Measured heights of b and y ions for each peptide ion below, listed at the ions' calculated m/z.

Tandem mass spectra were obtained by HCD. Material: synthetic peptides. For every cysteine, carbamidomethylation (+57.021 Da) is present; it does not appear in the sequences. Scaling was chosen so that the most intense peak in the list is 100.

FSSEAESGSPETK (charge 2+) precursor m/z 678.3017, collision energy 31
147.113 -- 7 y1+
235.108 -- 36 b2+
248.160 -- 21 y2+
322.140 -- 3 b3+
451.182 -- 7 b4+
474.256 -- 61 y4+
522.219 -- 6 b5+
561.288 -- 15 y5+
618.309 -- 42 y6+
705.341 -- 100 y7+
834.384 -- 83 y8+
882.348 -- 2 b9+
905.421 -- 94 y9+
1034.464 -- 30 y10+
1121.496 -- 63 y11+
1208.528 -- 25 y12+

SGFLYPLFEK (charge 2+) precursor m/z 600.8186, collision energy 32
145.061 -- 6 b2+
147.113 -- 6 y1+
276.155 -- 7 y2+
292.129 -- 83 b3+
317.184 -- 2 y5++
398.716 -- 3 y6++
405.213 -- 13 b4+
423.224 -- 26 y3+
536.308 -- 6 y4+
568.277 -- 2 b5+
633.361 -- 100 y5+
778.413 -- 6 b7+
796.424 -- 75 y6+
909.508 -- 30 y7+
1056.576 -- 3 y8+
1113.598 -- 1 y9+

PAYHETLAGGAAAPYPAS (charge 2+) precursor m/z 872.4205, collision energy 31
169.097 -- 34 b2+
274.140 -- 100 y3+
332.160 -- 5 b3+
437.203 -- 7 y4+
469.219 -- 3 b4+
499.241 -- 8 b10++
534.256 -- 19 y5+
534.759 -- 16 b11++
570.278 -- 17 b12++
598.262 -- 6 b5+
605.293 -- 7 y6+
605.796 -- 3 b13++
654.323 -- 3 b14++
699.310 -- 7 b6+
784.381 -- 2 b16++
812.394 -- 10 b7+
819.899 -- 12 b17++
883.431 -- 15 b8+
940.452 -- 4 b9+
997.474 -- 7 b10+
1068.511 -- 13 b11+
1139.548 -- 21 b12+
1210.585 -- 42 b13+
1307.638 -- 2 b14+
1470.701 -- 12 b15+

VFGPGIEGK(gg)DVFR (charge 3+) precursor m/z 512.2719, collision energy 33
175.119 -- 11 y1+
247.144 -- 21 b2+
304.166 -- 5 b3+
322.187 -- 14 y2+
418.225 -- 5 y6++
421.256 -- 19 y3+
458.240 -- 4 b5+
482.746 -- 4 y7++
536.283 -- 26 y4+
539.288 -- 5 y8++
567.799 -- 6 y9++
571.324 -- 2 b6+
607.314 -- 6 b11++
616.325 -- 88 y10++
644.836 -- 67 y11++
718.370 -- 14 y12++
778.421 -- 13 y5+
835.442 -- 73 y6+
964.485 -- 100 y7+
1077.569 -- 14 y8+
1134.590 -- 34 y9+
1231.643 -- 3 y10+

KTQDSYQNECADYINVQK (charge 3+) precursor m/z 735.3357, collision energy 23
147.113 -- 19 y1+
230.150 -- 3 b2+
275.171 -- 26 y2+
358.208 -- 9 b3+
362.169 -- 3 b6++
374.240 -- 15 y3+
382.719 -- 6 y6++
426.198 -- 9 b7++
440.232 -- 2 y7++
473.235 -- 15 b4+
475.751 -- 3 y8++
483.220 -- 22 b8++
488.283 -- 61 y4+
547.741 -- 69 b9++
555.766 -- 28 y9++
560.267 -- 15 b5+
601.367 -- 58 y5+
620.287 -- 6 y10++
627.756 -- 19 b10++
663.275 -- 10 b11++
677.309 -- 10 y11++
720.788 -- 30 b12++
723.331 -- 43 b6+
741.338 -- 8 y12++
764.430 -- 51 y6+
802.320 -- 14 b13++
822.870 -- 4 y13++
851.389 -- 56 b7+
858.862 -- 6 b14++
879.457 -- 100 y7+
915.884 -- 5 b15++
950.494 -- 88 y8+
965.432 -- 37 b8+
1029.447 -- 4 b17++
1094.475 -- 36 b9+
1110.525 -- 68 y9+
1239.567 -- 10 y10+
1254.505 -- 5 b10+
1325.543 -- 3 b11+
1353.610 -- 9 y11+
1440.570 -- 4 b12+
1603.633 -- 2 b13+

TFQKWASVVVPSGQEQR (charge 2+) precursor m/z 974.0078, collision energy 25
175.119 -- 4 y1+
249.123 -- 6 b2+
303.178 -- 6 y2+
377.182 -- 15 b3+
432.220 -- 2 y3+
505.277 -- 11 b4+
617.300 -- 1 y5+
691.356 -- 22 b5+
704.332 -- 2 y6+
762.393 -- 22 b6+
785.920 -- 18 y14++
801.385 -- 100 y7+
849.425 -- 8 b7+
849.950 -- 11 y15++
900.453 -- 36 y8+
923.484 -- 1 y16++
948.494 -- 20 b8+
999.522 -- 46 y9+
1047.562 -- 20 b9+
1098.590 -- 12 y10+
1146.631 -- 31 b10+
1185.622 -- 31 y11+
1256.659 -- 30 y12+
1442.739 -- 24 y13+
1570.834 -- 2 y14+

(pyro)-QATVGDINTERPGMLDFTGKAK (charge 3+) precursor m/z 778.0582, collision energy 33
147.113 -- 9 y1+
183.076 -- 7 b2+
218.150 -- 17 y2+
284.124 -- 34 b3+
346.245 -- 8 y3+
383.193 -- 25 b4+
403.266 -- 15 y4+
440.214 -- 10 b5+
504.314 -- 10 y5+
555.241 -- 11 b6+
651.382 -- 22 y6+
660.858 -- 11 y12++
725.380 -- 8 y13++
766.409 -- 7 y7+
775.903 -- 17 y14++
832.925 -- 49 y15++
879.493 -- 4 y8+
889.467 -- 37 y16++
946.980 -- 20 y17++
975.491 -- 100 y18++
1010.534 -- 2 y9+
1025.025 -- 8 y19++
1164.608 -- 12 y11+

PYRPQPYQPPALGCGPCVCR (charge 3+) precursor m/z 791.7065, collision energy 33
175.119 -- 5 y1+
261.123 -- 6 b2+
321.672 -- 9 b5++
335.150 -- 6 y2+
346.154 -- 3 y5++
370.198 -- 9 b6++
417.224 -- 9 b3+
434.218 -- 1 y3+
451.730 -- 7 b7++
454.680 -- 3 y7++
515.759 -- 17 b8++
564.285 -- 9 b9++
612.812 -- 2 b10++
623.778 -- 13 y11++
642.336 -- 26 b5+
648.330 -- 4 b11++
672.305 -- 100 y12++
691.301 -- 11 y5+
704.872 -- 2 b12++
739.389 -- 1 b6+
748.323 -- 20 y6+
902.452 -- 19 b7+
908.354 -- 11 y7+
965.375 -- 39 y8+
1030.510 -- 73 b8+
1078.459 -- 15 y9+
1149.496 -- 10 y10+
1246.549 -- 22 y11+
1295.653 -- 3 b11+
1343.602 -- 27 y12+
1408.737 -- 1 b12+

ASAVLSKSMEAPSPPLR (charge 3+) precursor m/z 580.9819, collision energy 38
159.076 -- 15 b2+
175.119 -- 16 y1+
230.114 -- 11 b3+
241.658 -- 26 y4++
329.182 -- 13 b4+
333.700 -- 12 y6++
385.256 -- 20 y3+
442.266 -- 4 b5+
482.309 -- 71 y4+
569.341 -- 38 y5+
606.824 -- 5 y11++
650.340 -- 4 y12++
666.393 -- 100 y6+
706.882 -- 1 y13++
737.430 -- 29 y7+
744.425 -- 5 b8+
866.473 -- 18 y8+
997.514 -- 13 y9+
1084.546 -- 31 y10+
1212.641 -- 3 y11+
1299.673 -- 6 y12+

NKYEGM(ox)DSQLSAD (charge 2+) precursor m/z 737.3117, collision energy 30
134.045 -- 29 y1+
205.082 -- 88 y2+
243.145 -- 46 b2+
292.114 -- 65 y3+
405.198 -- 21 y4+
406.208 -- 33 b3+
427.671 -- 11 b7++
471.187 -- 25 b8++
535.251 -- 57 b4+
591.758 -- 38 b10++
592.273 -- 19 b5+
635.274 -- 19 b11++
739.308 -- 21 b6+
854.335 -- 32 b7+
941.367 -- 27 b8+
1069.426 -- 100 b9+
1182.510 -- 62 b10+
1269.542 -- 22 b11+

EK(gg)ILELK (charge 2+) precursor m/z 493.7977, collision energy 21
147.113 -- 25 y1+
260.197 -- 100 y2+
372.188 -- 17 b2+
389.239 -- 35 y3+
429.276 -- 7 y6++
502.324 -- 39 y4+
598.356 -- 6 b4+
615.408 -- 60 y5+
727.398 -- 43 b5+
840.483 -- 15 b6+

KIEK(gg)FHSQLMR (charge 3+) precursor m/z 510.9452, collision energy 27
175.119 -- 10 y1+
242.186 -- 4 b2+
306.159 -- 4 y2+
317.671 -- 1 y5++
371.229 -- 3 b3+
386.200 -- 8 y6++
419.243 -- 6 y3+
449.251 -- 15 b6++
459.734 -- 4 y7++
492.767 -- 7 b7++
547.302 -- 13 y4+
556.796 -- 4 b8++
580.803 -- 24 y8++
613.338 -- 5 b9++
634.334 -- 42 y5+
645.325 -- 81 y9++
678.858 -- 2 b10++
701.867 -- 100 y10++
760.435 -- 4 b5+
771.393 -- 14 y6+
918.461 -- 9 y7+
1160.599 -- 2 y8+

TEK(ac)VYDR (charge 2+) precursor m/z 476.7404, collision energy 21
175.119 -- 8 y1+
231.098 -- 54 b2+
290.146 -- 8 y2+
361.695 -- 39 y5++
401.203 -- 32 b3+
426.217 -- 12 y6++
453.209 -- 44 y3+
500.271 -- 13 b4+
552.278 -- 53 y4+
663.335 -- 2 b5+
722.383 -- 100 y5+
778.362 -- 1 b6+
851.426 -- 4 y6+

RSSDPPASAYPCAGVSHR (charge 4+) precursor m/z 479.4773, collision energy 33
175.119 -- 9 y1+
272.130 -- 5 b5++
278.154 -- 1 y5++
295.145 -- 2 y8+++
312.178 -- 3 y2+
320.656 -- 4 b6++
331.172 -- 3 b3+
356.175 -- 2 b7++
393.687 -- 4 y7++
399.210 -- 13 y3+
399.691 -- 2 b8++
442.214 -- 50 y8++
446.199 -- 100 b4+
498.278 -- 4 y4+
523.745 -- 8 y9++
543.252 -- 52 b5+
555.300 -- 22 y5+
626.337 -- 24 y6+
686.825 -- 2 y13++
709.312 -- 1 b14++
711.342 -- 5 b7+
786.368 -- 18 y7+
798.374 -- 2 b8+
869.411 -- 7 b9+
883.420 -- 57 y8+
1046.484 -- 4 y9+
1204.553 -- 2 y11+